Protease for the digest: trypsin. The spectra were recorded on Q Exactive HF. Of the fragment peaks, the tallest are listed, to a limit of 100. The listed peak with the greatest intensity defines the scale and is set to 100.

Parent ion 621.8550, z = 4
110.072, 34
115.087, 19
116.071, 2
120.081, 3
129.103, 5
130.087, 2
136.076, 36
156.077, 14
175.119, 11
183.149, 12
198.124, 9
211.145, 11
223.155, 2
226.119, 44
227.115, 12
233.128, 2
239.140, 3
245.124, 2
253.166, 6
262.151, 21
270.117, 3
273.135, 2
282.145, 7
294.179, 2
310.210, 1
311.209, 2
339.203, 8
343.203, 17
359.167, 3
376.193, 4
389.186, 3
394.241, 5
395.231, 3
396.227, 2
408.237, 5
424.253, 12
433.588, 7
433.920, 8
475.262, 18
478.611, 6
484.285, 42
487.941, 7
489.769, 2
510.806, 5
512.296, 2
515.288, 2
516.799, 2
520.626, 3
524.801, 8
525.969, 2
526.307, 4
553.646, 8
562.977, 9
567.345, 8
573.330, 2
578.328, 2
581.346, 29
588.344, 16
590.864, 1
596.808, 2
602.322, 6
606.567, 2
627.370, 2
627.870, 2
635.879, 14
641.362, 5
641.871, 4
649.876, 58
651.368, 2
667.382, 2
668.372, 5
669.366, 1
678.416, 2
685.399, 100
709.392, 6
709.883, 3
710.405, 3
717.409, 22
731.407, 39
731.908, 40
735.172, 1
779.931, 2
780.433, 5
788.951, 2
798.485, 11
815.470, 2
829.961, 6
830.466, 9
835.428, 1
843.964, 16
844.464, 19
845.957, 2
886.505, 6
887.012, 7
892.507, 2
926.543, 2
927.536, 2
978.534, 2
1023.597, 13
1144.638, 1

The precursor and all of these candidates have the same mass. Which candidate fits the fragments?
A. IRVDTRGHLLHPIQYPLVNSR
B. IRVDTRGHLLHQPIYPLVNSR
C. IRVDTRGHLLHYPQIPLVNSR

The peptide is IRVDTRGHLLHYPQIPLVNSR (C).

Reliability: high
Peak assignments:
- 110.072: imm(H)
- 136.076: imm(Y)
- 175.119: y1
- 183.149: int IP-CO
- 198.124: int PQ-CO
- 211.145: int IP
- 226.119: int PQ
- 245.124: y2-NH3
- 253.166: b2-NH3
- 262.151: y2
- 310.210: int PLV
- 339.203: int PQI
- 343.203: y6++
- 359.167: y3-NH3
- 376.193: y3
- 424.253: int PLVN
- 433.588: b11+++
- 433.920: b11+++ isotope
- 475.262: y4
- 484.285: b4
- 487.941: b12+++
- 512.296: y9++
- 524.801: b9++
- 562.977: b14+++
- 581.346: b10++
- 588.344: y5
- 641.362: b11-NH3++
- 649.876: b11++
- 667.382: y6-H2O
- 668.372: y6-NH3
- 685.399: y6
- 731.407: b12++
- 731.908: b12++ isotope
- 779.931: b13++
- 798.485: y7
- 843.964: b14++
- 844.464: b14++ isotope
- 926.543: y8
- 1023.597: y9